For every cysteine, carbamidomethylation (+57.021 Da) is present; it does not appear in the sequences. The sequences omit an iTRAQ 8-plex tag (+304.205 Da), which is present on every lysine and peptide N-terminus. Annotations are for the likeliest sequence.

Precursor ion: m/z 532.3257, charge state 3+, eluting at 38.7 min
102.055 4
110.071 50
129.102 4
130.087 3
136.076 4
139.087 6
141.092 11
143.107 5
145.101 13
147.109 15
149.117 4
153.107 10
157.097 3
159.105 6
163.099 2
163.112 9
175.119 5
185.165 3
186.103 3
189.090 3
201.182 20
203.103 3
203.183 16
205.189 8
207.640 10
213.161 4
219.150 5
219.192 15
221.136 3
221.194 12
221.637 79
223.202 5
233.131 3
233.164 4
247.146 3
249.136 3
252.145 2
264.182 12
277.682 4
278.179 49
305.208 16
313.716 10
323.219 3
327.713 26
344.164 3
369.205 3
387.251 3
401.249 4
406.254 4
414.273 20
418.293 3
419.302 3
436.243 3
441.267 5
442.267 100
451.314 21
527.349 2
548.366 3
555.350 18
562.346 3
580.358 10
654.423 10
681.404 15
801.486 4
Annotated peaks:
- y1 +K, 451.31
- y2 +E, 580.36
- y3 +T, 681.40
- b1 +H, 442.27
- b1++, 221.64
- b2 +I, 555.35
- b2++, 278.18
- b3 +V, 654.42
- b3++, 327.71
- b4 +F, 801.49
- b4++, 401.25
- y2-H2O, 562.35
- a1, 414.27
- a2, 527.35
- Imm-E, 102.06
- Imm-H, 110.07
- whole tag, 305.21
Best hit: HIVFLTEK
Reliability: 0.99
Also possible: none close
Formula: C61[13C]14H123N17[15N]2O18 | Calculated mass: 1593.9704 Da | Mass error: -9.5 ppm | Matched intensity: 60% | Cleavages seen: 7 of 7 | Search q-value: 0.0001 | Residues the ladder does not order: none

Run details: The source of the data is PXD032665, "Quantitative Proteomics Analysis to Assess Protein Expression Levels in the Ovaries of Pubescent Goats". Sample from Capra hircus. Sample conditions: strain: Anhui white goat; material: ovary; itraq mix: prepubertal and pubertal ovaries. The digesting enzyme was trypsin. The instrument in this experiment was Q Exactive HF.